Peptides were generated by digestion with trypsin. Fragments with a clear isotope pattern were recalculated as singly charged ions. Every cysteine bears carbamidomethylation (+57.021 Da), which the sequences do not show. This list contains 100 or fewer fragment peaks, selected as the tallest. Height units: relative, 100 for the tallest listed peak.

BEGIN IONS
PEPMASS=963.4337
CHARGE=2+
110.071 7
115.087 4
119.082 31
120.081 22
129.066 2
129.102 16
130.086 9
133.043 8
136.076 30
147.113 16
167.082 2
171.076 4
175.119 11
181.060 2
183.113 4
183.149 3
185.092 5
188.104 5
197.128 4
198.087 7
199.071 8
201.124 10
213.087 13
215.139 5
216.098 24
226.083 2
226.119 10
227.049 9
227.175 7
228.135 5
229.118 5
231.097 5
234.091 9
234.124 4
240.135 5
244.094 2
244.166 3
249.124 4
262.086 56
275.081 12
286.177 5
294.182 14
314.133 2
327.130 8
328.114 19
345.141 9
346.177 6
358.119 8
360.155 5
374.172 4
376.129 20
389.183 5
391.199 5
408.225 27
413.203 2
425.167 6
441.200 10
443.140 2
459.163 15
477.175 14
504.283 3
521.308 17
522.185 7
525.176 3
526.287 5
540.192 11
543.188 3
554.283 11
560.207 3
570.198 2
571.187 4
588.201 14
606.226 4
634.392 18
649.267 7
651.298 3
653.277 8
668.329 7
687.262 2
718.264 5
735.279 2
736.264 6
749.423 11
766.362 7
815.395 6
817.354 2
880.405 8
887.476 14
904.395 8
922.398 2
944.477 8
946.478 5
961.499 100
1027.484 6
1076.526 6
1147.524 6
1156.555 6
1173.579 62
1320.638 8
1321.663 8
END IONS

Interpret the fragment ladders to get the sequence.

The precursor ion (m/z 963.4337, charge 2+) has a neutral mass of 1924.853 Da.

y ladder as read from the C-terminus, with water plus a proton (19.018) as the base:
y1 147.113: +128.095 = K
y2 294.182: +147.069 = F
y3 408.225: +114.043 = N
y4 521.308: +113.083 = L/I
y5 634.392: +113.084 = L/I
y6 749.423: +115.031 = D
y8 961.499: +212.076 = a gap that may be D + P (this step gives no order)
y9 1076.526: +115.027 = D
y10 1173.579: +97.053 = P
y11 1320.638: +147.059 = F
From the end of the y ladder to the whole peptide (MH+): 605.22 = an unread stretch

b series, read from the N-terminus, beginning at a proton (1.007):
b2 262.086: +261.079 = a gap that may be C(+57.02) + T, or M(+15.99) + N (this step gives no order)
b3 376.129: +114.043 = N
b4 477.175: +101.046 = T

From b 477.175, y 1320.638 and the neutral mass: 129.05 = E

Together the steps give <261.079>NTEFPD<212.076>DLLNFK, with each open stretch written as its mass. L stands for leucine or isoleucine, which have the same mass.

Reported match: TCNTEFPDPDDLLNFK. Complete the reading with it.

TC[Carbamidomethyl] accounts for the 261.079 gap (calc. 261.078).
PD accounts for the 212.076 gap (calc. 212.080).
Its calculated mass is 1924.851 Da, and the precursor gives 1924.853.

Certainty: 0.99
Peaks accounted for:
y1	147.11
y2	294.18
y3	408.23
y4	521.31
y5	634.39
y6	749.42
y8	961.50
y9	1076.53
y10	1173.58
y11	1320.64
b2	262.09
b3	376.13
b4	477.18
y1-H2O	129.10
y1-NH3	130.09
y3-NH3	391.20
y4-NH3	504.28
y8-NH3	944.48
y10-NH3	1156.56
y15-NH3^2	904.40
b3-H2O	358.12
b4-H2O	459.16
b6-H2O	735.28
b6-NH3	736.26
a2	234.09
int PD-CO	185.09
int NT-CO	188.10
int NT-H2O	198.09
int DL-CO	201.12
int PD	213.09
int NT	216.10
int LL	227.18
int LN	228.14
int DL	229.12
int TE	231.10
int CN	275.08
int NTE-H2O	327.13
int DPD	328.11
int NTE	345.14
int FPD	360.16
int EFP	374.17
int PDPD	425.17
int PDDL	441.20
int DPDD	443.14
int PDPDD	540.19
int PDDLL	554.28
int PDPDDL	653.28
int PDDLLN	668.33
imm(F)	120.08
imm(C(cam))	133.04